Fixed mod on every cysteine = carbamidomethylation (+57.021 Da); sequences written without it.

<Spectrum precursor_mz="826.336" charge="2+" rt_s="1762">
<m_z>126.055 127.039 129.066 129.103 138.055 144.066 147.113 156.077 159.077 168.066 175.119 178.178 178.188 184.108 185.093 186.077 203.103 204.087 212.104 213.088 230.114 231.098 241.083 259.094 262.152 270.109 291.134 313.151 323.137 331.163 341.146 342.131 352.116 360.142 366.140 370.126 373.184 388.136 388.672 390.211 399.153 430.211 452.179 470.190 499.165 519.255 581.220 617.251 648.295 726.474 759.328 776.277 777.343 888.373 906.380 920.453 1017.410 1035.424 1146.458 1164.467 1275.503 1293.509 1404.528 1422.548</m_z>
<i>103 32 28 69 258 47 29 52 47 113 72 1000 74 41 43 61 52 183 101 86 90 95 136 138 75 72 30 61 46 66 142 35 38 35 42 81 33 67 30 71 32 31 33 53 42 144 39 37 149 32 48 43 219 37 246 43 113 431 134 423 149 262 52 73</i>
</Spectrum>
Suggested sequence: AGTEEEEEEEEQSR
Match confidence: almost certain
Theoretical neutral mass: 1650.6493 Da
Intensity explained: 57%
Cleavages seen: 12 of 13
Taxon: Mus musculus
Observed mass: 1650.657 Da
Order not fixed by the main ion series: A1-G2
Fragment annotation:
129.066 b2
159.077 int GT
175.119 y1
203.103 int TE-CO
212.104 b3-H2O
213.088 int TE-H2O
230.114 b3
231.098 int TE
241.083 int EE-H2O
259.094 int EE
262.152 y2
341.146 b4-H2O
342.131 int TEE-H2O
360.142 int TEE
370.126 int EEE-H2O
373.184 y3-NH3
388.136 int EEE
390.211 y3
470.190 b5-H2O
519.255 y4
648.295 y5
759.328 y6-H2O
777.343 y6
888.373 y7-H2O
906.380 y7
1017.410 y8-H2O
1035.424 y8
1146.458 y9-H2O
1164.467 y9
1275.503 y10-H2O
1293.509 y10
1422.548 y11

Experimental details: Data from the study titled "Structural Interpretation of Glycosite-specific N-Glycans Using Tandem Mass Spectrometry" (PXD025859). Recorded for this sample: organism: Mus musculus; material: brain; treatment: fucosidase. The digesting enzyme was trypsin. Spectra from Orbitrap Fusion Lumos, fragmentation method HCD.